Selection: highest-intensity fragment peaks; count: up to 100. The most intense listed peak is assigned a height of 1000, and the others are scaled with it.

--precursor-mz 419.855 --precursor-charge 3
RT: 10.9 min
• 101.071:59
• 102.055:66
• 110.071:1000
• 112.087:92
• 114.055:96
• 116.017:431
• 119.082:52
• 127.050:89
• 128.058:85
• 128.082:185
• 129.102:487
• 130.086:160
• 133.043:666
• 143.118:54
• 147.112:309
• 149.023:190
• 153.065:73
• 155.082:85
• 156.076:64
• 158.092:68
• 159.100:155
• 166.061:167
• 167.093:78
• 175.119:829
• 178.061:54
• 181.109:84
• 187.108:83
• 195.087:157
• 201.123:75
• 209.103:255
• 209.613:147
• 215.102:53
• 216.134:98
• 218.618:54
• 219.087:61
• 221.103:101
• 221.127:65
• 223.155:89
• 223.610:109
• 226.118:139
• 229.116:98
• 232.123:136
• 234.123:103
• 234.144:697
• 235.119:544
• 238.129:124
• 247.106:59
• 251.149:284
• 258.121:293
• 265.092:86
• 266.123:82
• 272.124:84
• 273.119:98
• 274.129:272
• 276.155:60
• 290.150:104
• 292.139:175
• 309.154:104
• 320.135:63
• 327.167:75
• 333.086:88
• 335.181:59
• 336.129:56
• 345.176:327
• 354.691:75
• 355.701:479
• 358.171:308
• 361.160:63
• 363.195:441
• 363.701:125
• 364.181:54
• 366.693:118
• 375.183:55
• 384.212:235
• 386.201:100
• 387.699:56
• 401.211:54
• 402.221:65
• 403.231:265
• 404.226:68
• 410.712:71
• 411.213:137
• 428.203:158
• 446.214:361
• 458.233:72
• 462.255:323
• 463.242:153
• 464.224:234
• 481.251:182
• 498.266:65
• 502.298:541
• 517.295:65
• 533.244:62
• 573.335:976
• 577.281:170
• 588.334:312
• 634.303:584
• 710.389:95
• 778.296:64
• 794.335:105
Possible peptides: {"HPGATC(+57.02)GDVESK": 0.99}
Modified residues: carbamidomethylation on C6; Calculated monoisotopic mass: 1256.5456 Da; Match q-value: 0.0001; Precursor neutral mass: 1256.543 Da
Ion assignments:
147.112 y(1)
234.144 y(2)
462.255 y(4)
577.281 y(5)
634.303 y(6)
794.335 y(7)
235.119 b(2)
292.139 b(3)
464.224 b(5)
129.102 y(1)-H2O
130.086 y(1)-NH3
216.134 y(2)-H2O
345.176 y(3)-H2O
274.129 b(3)-H2O
446.214 b(5)-H2O
223.610 b(5)-H2O++
778.296 b(8)-H2O
226.118 internal PGA
272.124 internal GDV
327.167 internal PGAT
333.086 internal C(+57.02)GD
102.055 immonium E
110.071 immonium H
133.043 immonium C(cam)

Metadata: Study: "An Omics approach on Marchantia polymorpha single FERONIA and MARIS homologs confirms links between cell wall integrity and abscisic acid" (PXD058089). Species sampled: Marchantia polymorpha. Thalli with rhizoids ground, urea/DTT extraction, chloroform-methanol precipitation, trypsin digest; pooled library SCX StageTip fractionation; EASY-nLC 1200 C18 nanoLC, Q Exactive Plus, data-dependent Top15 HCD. Conditions of this sample: run type: fraction series; material: thallus with rhizoids; pooled conditions: Tak-1, Tak-2, Mpfer-1, Mpmri-1; extract: strong cation exchange fractionation; fraction: SCX fraction 8. Protease used: trypsin. Spectra were acquired by HCD fragmentation; the instrument was Q Exactive Plus.